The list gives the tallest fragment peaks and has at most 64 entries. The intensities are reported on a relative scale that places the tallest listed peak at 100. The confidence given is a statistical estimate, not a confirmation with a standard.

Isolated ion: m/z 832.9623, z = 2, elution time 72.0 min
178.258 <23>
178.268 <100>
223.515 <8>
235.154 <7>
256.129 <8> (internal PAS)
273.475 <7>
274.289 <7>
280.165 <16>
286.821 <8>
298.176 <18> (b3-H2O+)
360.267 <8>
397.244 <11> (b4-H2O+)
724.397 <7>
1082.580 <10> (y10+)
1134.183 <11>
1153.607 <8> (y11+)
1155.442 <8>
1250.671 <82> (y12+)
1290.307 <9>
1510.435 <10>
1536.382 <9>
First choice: LTTVPASFSSLSSLVR (tentative)
Measured neutral mass: 1663.910 Da

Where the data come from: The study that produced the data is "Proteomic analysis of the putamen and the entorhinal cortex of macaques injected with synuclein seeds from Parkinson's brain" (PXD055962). Conditions of this sample: organism: Papio (baboon). Protease: trypsin. Instrument and fragmentation method: Orbitrap Fusion Lumos, HCD.